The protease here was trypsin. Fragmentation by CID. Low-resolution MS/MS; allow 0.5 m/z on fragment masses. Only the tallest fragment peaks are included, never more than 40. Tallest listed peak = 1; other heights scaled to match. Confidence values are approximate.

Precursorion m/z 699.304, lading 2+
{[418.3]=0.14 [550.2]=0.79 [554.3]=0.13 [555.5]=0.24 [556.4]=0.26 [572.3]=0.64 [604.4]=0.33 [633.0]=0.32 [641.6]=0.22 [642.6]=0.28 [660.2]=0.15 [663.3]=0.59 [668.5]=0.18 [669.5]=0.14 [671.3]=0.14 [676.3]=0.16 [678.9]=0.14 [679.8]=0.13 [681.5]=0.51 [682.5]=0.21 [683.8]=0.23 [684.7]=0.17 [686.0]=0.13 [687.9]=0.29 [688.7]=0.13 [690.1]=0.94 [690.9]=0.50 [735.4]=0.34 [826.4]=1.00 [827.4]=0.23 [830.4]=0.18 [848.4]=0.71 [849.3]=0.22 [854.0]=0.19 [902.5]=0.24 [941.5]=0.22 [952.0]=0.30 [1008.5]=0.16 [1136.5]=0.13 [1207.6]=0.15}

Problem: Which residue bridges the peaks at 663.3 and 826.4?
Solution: The observed gap, 163.1, agrees with the residue mass of tyrosine (Y), 163.1.

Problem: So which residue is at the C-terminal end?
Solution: Aspartate (D)

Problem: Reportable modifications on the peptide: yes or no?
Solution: Yes (carbamidomethylation on C9).

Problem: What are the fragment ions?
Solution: y(5) = 550.2, y(6) = 663.3, y(7) = 826.4, b(6) = 572.3, b(7) = 735.4, b(8) = 848.4, b(9) = 1008.5, b(10) = 1136.5, b(11) = 1207.6, b(6)-H2O = 554.3, b(8)-H2O = 830.4, precursor-H2O++ = 690.1, y(7) 13C = 827.4, b(8) 13C = 849.3

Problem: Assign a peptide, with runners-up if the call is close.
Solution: LSDAGQYLC(+57.02)QAGD
Confidence in the match: very high, 99%

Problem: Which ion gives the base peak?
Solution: m/z 826.4 is labelled y(7), which refers to the last 7 residues (YLCQAGD), charge 1+.